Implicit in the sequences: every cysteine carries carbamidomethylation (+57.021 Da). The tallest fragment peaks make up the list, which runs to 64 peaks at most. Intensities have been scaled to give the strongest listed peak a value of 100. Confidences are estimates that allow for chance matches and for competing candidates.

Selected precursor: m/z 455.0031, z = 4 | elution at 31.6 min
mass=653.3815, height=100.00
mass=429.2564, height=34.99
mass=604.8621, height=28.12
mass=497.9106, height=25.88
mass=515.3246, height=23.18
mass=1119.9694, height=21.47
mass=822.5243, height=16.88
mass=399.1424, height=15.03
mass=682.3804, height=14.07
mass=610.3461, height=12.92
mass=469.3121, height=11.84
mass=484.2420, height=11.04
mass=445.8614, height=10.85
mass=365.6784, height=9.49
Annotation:
y4+: 515.3246
y7+ +PPL: 822.5243
y10++ +TER: 604.8621
y11++ +P: 653.3815
b3+ +M[+15.9949]NH: 399.1424
First choice: M[+15.9949]NHIPTERPPLNLLR
Confidence: 0.90
PTMs: oxidation on M1
Molecular formula: C79H133N25O22S
Calculated monoisotopic mass: 1815.9778 Da
Intensity explained: 55%
Backbone bonds with an ion: 5 of 14
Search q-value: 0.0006
Neutral mass: 1815.983 Da

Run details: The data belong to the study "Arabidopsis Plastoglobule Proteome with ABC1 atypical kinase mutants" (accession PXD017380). The sample analysed here came from Arabidopsis thaliana. Recorded for this sample: strain: Col-0; time: 2.5 weeks growth; medium: soil, 16 hour photoperiod. Protein cleavage by trypsin. Recorded on Q Exactive.